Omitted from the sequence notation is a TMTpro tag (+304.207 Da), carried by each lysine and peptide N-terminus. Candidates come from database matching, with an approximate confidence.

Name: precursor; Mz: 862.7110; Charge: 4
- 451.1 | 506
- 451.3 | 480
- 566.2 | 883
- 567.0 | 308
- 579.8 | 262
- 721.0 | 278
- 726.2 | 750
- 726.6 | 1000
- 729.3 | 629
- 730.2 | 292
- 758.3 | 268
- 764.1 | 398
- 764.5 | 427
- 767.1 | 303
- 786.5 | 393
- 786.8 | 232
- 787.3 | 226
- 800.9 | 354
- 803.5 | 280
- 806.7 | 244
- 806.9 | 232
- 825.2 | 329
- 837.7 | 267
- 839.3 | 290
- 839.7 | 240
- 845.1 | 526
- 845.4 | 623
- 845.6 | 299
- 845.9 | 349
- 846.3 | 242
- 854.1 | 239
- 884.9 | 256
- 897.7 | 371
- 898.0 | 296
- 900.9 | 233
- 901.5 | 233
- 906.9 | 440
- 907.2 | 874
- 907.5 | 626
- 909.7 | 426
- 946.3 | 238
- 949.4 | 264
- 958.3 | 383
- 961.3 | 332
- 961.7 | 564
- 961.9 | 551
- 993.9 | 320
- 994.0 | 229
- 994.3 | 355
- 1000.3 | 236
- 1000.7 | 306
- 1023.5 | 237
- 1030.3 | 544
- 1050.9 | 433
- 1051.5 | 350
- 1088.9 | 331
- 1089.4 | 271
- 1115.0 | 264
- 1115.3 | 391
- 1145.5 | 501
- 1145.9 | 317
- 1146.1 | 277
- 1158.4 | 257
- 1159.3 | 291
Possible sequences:
  VQALEEANNDLENKIQDWYDK (0.99)
Modified residues: only the fixed ones
Molecular formula: C134[13C]21H242N32[15N]6O49
Explained intensity: 23%
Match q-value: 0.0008
Measured neutral mass: 3446.815 Da
Peak assignments: [(566.2, "y2+"), (729.3, "y3+"), (845.4, "b5+"), (1030.3, "y5+"), (451.1, "y1+"), (1088.9, "b14++"), (1145.9, "b15++"), (730.2, "y3+ isotope"), (1159.3, "b8+"), (949.4, "y18+++"), (579.8, "y6++"), (1158.4, "y6+"), (806.7, "b12-H2O++")]

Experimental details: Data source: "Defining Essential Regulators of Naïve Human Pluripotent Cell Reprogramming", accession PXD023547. The sample was taken from Homo sapiens. Sample conditions: material: pluripotent stem cell chromatin; extract: anti-PCGF3+5 chromatin immunoprecipitation (RIME). The digesting enzyme was trypsin. Spectra were recorded on Orbitrap Fusion Lumos using CID fragmentation. Fragments were measured at unit resolution, so match them within 0.5 m/z.